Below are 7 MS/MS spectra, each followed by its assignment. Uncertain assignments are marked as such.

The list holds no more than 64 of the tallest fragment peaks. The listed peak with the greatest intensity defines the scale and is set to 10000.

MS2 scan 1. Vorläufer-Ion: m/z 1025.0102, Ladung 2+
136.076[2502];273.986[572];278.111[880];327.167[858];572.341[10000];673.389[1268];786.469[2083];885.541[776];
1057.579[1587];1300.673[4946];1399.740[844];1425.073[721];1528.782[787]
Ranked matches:
- YNSGVEVNEGN[+0.9840]VLTPTQVK (confidence 90%)
Molecular formula: C88H141N23O33 | Precursor mass error: -0.2 ppm | Bond coverage: 9 of 18 | Neutral mass: 2048.006 Da
Peak assignments: 136.076 [immonium Y] | 278.111 [b2] | 327.167 [PTQ internal] | 572.341 [y5] | 673.389 [y6] | 786.469 [y7] | 885.541 [y8] | 1057.579 [y10] | 1300.673 [y12] | 1399.740 [y13] | 1528.782 [y14]

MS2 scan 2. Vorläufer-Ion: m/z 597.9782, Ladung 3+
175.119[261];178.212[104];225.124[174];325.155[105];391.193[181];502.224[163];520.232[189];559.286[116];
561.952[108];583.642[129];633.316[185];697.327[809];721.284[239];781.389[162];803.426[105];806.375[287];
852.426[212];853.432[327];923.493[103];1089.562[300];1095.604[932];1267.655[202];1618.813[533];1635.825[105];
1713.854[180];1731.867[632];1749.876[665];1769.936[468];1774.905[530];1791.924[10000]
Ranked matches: none found
Neutral mass: 1790.913 Da

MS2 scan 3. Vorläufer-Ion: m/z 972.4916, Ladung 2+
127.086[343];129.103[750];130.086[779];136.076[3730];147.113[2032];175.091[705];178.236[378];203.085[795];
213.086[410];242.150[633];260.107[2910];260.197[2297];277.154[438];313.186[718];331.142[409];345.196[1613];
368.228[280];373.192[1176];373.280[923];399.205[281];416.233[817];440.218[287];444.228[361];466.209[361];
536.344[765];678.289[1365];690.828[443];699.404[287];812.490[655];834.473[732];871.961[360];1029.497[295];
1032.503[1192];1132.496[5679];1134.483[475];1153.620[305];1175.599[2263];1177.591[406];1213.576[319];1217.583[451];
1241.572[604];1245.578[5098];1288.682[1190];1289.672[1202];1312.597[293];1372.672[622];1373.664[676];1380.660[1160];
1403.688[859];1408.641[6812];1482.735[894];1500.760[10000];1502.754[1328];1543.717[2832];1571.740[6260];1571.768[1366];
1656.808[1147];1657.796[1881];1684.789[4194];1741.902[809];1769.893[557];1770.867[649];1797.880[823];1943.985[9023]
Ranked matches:
- AMGLAPDLPEDLYYLIK + a sodium ion in place of a proton (+21.982 Da) (site open) (confidence 90%)
Neutral mass: 1942.969 Da
Peak assignments: 129.103 [y1-H2O] | 130.086 [y1-NH3] | 136.076 [immonium Y] | 147.113 [y1] | 175.091 [a2] | 203.085 [b2] | 242.150 [GLA internal] | 260.107 [b3] | 260.197 [y2] | 277.154 [LY internal] | 345.196 [a4] | 373.192 [b4] | 373.280 [y3] | 416.233 [a5] | 440.218 [LYY internal] | 444.228 [b5] | 536.344 [y4] | 678.289 [b7] | 699.404 [y5] | 812.490 [y6] | 1132.496 [b11] | 1153.620 [y9] | 1217.583 [a12] | 1245.578 [b12] | 1408.641 [b13] | 1500.760 [y12] | 1684.789 [b15] | 1741.902 [y15] | 1797.880 [b16] | 1943.985 [precursor]

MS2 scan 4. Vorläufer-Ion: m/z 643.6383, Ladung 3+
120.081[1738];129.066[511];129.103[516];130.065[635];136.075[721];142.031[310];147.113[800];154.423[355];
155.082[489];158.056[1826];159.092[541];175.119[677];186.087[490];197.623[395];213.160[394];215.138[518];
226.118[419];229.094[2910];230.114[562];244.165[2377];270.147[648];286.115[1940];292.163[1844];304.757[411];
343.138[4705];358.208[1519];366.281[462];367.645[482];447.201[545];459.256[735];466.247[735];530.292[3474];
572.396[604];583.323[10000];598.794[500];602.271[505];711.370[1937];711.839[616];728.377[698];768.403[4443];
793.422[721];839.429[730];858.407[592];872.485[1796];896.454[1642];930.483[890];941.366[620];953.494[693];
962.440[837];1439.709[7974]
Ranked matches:
- [+43.0058]-GGAGGFPGFGGAGGAGGAPGAGGPK (confidence 90%)
Molecular formula: C83H121N27O27 | Precursor mass error: +0.3 ppm | Bond coverage: 14 of 24 | Neutral mass: 1927.893 Da
Peak assignments: 120.081 [immonium F] | 129.066 [GA internal] | 129.103 [y1-H2O] | 147.113 [y1] | 155.082 [PG internal] | 158.056 [b2] | 186.087 [GAG internal] | 226.118 [GAP internal] | 229.094 [b3] | 244.165 [y2] | 286.115 [b4] | 292.163 [y7++] | 343.138 [b5] | 358.208 [y4] | 583.323 [y7] | 711.370 [y9] | 711.839 [y19-NH3++] | 768.403 [y10] | 839.429 [y11] | 896.454 [y12] | 953.494 [y13] | 1439.709 [y19]

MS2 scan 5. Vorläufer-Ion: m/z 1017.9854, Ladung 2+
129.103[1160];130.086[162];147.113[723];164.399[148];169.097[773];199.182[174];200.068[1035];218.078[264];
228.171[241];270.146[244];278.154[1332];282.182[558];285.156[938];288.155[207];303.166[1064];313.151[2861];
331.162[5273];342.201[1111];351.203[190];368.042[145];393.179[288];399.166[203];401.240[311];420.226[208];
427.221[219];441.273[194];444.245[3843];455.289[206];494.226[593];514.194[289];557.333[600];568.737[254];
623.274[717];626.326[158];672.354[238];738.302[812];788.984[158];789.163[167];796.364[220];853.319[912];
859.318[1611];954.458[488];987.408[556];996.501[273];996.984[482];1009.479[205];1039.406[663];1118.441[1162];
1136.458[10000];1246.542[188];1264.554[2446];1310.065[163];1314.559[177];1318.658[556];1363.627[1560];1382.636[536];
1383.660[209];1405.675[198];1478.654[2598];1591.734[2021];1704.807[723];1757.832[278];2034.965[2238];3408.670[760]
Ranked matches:
- [+43.0058]-SSIILDVKPWDDETDMK (confidence 45%)
- [+43.0058]-SSILLDVKPWDDETDMK (confidence 45%)
Neutral mass: 2033.956 Da
Peak assignments (first sequence): 129.103 [y1-H2O] | 130.086 [y1-NH3] | 147.113 [y1] | 200.068 [b2-H2O] | 218.078 [b2] | 228.171 [VK internal] | 278.154 [y2] | 303.166 [a3] | 313.151 [b3-H2O] | 331.162 [b3] | 342.201 [ILD internal] | 393.179 [y3] | 399.166 [PWD internal] | 441.273 [ILDV internal] | 444.245 [b4] | 455.289 [IILD internal] | 494.226 [y4] | 514.194 [PWDD internal] | 557.333 [b5] | 568.737 [y9++] | 623.274 [y5] | 672.354 [b6] | 738.302 [y6] | 796.364 [y13++] | 853.319 [y7] | 1009.479 [precursor-NH3++] | 1039.406 [y8] | 1118.441 [y9-H2O] | 1136.458 [y9] | 1246.542 [y10-H2O] | 1264.554 [y10] | 1363.627 [y11] | 1478.654 [y12] | 1591.734 [y13] | 1704.807 [y14] | 1757.832 [b15] | 2034.965 [precursor]

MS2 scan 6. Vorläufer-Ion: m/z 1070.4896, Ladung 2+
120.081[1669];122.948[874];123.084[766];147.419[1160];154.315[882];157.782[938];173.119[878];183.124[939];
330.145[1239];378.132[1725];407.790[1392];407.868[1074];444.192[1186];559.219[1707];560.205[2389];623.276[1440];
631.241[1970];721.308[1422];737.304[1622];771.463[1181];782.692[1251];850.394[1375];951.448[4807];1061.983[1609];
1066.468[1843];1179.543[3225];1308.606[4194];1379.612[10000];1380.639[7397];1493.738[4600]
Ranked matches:
- QAFDDAIAELDTLNED[-18.0106]SYK (confidence 20%)
- QAFDDAIAELDTLNEDS[-18.0106]YK (confidence 10%)
- QAFDDAIAELDTLNE[-18.0106]DSYK (confidence 10%)
Neutral mass: 2138.965 Da
Peak assignments (first sequence): 120.081 [immonium F] | 330.145 [b3-NH3] | 378.132 [FDD internal] | 444.192 [b4-H2O] | 559.219 [b5-H2O] | 560.205 [b5-NH3] | 623.276 [y5] | 631.241 [b6-NH3] | 737.304 [y6] | 850.394 [y7] | 951.448 [y8] | 1061.983 [precursor-NH3++] | 1066.468 [y9] | 1179.543 [y10] | 1308.606 [y11] | 1379.612 [y12]

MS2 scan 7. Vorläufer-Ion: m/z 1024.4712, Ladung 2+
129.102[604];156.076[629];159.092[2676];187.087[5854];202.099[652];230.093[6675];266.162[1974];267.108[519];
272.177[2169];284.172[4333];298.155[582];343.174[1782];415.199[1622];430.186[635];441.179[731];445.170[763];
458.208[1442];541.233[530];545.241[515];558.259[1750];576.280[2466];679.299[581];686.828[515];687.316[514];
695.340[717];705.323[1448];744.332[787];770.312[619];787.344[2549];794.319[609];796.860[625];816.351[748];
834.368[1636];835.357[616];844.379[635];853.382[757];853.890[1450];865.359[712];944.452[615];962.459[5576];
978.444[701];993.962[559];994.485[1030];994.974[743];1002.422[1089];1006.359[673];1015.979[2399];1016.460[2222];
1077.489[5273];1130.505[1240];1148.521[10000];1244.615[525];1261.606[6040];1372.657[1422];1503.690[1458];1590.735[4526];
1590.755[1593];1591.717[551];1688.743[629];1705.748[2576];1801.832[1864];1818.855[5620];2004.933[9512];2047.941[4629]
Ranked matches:
- [+43.0058]-WLDSNQLADKEEYEHK (confidence 75%)
Neutral mass: 2046.928 Da
Peak assignments: 129.102 [y1-H2O] | 159.092 [immonium W] | 202.099 [a1] | 230.093 [b1] | 266.162 [y2-H2O] | 267.108 [EH internal] | 284.172 [y2] | 343.174 [b2] | 445.170 [DSNQ internal] | 458.208 [b3] | 545.241 [b4] | 558.259 [y4-H2O] | 576.280 [y4] | 686.828 [y11-NH3++] | 687.316 [y5-H2O] | 695.340 [y11++] | 705.323 [y5] | 770.312 [b6-NH3] | 787.344 [b6] | 816.351 [y6-H2O] | 834.368 [y6] | 844.379 [y14-H2O++] | 853.382 [y14++] | 853.890 [y14++ iso1] | 944.452 [y7-H2O] | 962.459 [y7] | 1077.489 [y8] | 1130.505 [y9-H2O] | 1148.521 [y9] | 1261.606 [y10] | 1372.657 [y11-NH3] | 1503.690 [y12] | 1590.735 [y13] | 1688.743 [y14-NH3] | 1705.748 [y14] | 1801.832 [y15-NH3] | 1818.855 [y15] | 2047.941 [precursor]

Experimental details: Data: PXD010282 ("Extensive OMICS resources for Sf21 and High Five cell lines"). The study's record names Spodoptera frugiperda and Trichoplusia ni. Digestion of the proteins employed trypsin. Peaks come from MaxQuant's processed lists, in which most multiply charged fragments are given as 1+.